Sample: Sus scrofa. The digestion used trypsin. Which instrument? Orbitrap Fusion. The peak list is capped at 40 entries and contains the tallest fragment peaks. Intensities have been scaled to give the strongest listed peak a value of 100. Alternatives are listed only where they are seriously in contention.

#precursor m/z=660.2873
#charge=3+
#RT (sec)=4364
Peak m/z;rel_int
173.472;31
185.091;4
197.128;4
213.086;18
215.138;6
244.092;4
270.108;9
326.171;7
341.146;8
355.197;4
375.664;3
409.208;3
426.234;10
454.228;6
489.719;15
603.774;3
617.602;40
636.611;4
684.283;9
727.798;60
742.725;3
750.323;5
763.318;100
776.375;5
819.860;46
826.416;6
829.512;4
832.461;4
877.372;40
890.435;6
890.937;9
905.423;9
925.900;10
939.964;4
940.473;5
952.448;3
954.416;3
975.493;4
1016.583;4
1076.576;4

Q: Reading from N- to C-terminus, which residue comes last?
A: That is arginine (R).

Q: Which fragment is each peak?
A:
mz,ion
750.32,y5
375.66,y5++
489.72,y7++ +ID
603.77,y9++ +LD
684.28,y10++ +C(+58.01)
727.80,y11++ +S
763.32,y12++ +A
819.86,y13++ +L
877.37,y14++ +D
925.90,y15++ +P
617.60,y15+++
954.42,y16++ +G
636.61,y16+++
341.15,b4
454.23,b5 +L
426.23,a5
185.09,int(PD-CO)
213.09,int(PD)
270.11,int(GPD)
326.17,int(PDL)

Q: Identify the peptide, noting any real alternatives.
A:
1. AGPDLASC(+58.01)LDIDEC(+58.01)RER (almost certain, 99%)